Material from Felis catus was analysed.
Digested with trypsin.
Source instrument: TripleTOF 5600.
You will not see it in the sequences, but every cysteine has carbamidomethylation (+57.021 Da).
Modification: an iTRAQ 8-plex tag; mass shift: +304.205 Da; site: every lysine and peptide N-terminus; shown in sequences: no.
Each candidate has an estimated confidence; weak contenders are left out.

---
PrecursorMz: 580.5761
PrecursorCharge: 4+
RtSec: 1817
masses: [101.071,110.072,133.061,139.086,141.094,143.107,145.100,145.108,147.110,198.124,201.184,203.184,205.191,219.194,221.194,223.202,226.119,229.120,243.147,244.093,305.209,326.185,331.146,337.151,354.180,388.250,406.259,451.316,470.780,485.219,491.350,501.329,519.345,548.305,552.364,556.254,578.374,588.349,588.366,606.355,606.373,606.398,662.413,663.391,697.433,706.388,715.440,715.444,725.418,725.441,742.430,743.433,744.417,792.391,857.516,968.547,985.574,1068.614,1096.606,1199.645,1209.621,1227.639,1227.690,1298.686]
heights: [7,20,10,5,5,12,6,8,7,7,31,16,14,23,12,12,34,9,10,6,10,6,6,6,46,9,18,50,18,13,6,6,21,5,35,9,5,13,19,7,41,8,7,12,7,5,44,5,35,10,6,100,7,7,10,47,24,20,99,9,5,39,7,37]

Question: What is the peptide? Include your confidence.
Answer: TLSHPQQMALLDQTK - near certain, 99%

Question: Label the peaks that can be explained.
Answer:
451.316 → y1
552.364 → y2
406.259 → b1
519.345 → b2
606.373 → b3
743.433 → b4
968.547 → b6
1096.606 → b7
1227.639 → b8
1298.686 → b9
706.388 → b10++
662.413 → y3-H2O
663.391 → y3-NH3
501.329 → b2-H2O
588.366 → b3-H2O
725.418 → b4-H2O
1209.621 → b8-H2O
491.350 → a2
578.374 → a3
715.440 → a4
1068.614 → a7
1199.645 → a8
198.124 → int. PQ-CO
226.119 → int. PQ
244.093 → int. DQ
485.219 → int. PQQM
556.254 → int. PQQMA
101.071 → Imm-Q
110.072 → Imm-H
305.209 → whole tag